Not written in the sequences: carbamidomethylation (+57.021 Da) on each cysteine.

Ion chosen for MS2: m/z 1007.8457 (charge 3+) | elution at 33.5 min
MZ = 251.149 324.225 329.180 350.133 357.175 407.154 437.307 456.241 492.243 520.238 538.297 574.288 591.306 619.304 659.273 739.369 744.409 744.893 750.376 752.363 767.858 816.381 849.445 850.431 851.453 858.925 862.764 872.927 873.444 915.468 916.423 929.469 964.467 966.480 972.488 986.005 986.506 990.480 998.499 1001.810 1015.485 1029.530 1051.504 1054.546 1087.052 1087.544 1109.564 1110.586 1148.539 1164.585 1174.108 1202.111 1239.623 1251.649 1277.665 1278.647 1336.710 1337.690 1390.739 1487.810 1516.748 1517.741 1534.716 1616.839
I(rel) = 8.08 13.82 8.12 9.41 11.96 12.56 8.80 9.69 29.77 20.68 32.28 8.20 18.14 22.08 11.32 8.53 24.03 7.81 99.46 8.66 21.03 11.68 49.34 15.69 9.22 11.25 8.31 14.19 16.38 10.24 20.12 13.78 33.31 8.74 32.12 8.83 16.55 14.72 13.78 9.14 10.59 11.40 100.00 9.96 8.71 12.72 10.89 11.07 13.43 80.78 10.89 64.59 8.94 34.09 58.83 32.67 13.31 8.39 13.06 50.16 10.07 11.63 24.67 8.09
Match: YGEGLVGQCALEKEPILLSDVPDSYIR
Certainty: 0.99
PTMs: only the fixed ones | Chemical formula: C134H213N33O44S | Calculated monoisotopic mass: 3020.5165 Da | Precursor error: -0.4 ppm | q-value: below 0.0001
Ions assigned:
int PIL 324.225
b_3 350.133
int GEGL 357.175
b_4 407.154
a_5 492.243
b_5 520.238
y_4 538.297
y_10-NH3++ 574.288
b_6 619.304
y_13++ 744.409
y_6 750.376
b_14++ 767.858
b_15++ 816.381
y_7 849.445
b_16++ 872.927
b_17++ 929.469
y_8 964.467
b_18++ 986.005
b_18++ iso1 986.506
b_19++ 1029.530
y_9 1051.504
b_20++ 1087.052
y_19++ 1109.564
b_11 1148.539
y_10 1164.585
y_21++ 1202.111
y_22++ 1251.649
y_11 1277.665
y_24++ 1336.710
y_12 1390.739
y_13 1487.810
b_14 1534.716
y_14 1616.839

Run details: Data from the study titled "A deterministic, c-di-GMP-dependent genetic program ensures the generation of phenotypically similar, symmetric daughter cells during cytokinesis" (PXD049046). Organism(s): Myxococcus xanthus. The sample: material: cells; treatment: biotin 100 µM and cephalexin 35 µg/ml; time: 4 h; medium: 1% CTT liquid medium; extract: streptavidin enrichment of biotinylated proteins, on-bead tryptic digest. Proteolytic enzyme: trypsin. Acquisition: HCD on Orbitrap Exploris 480.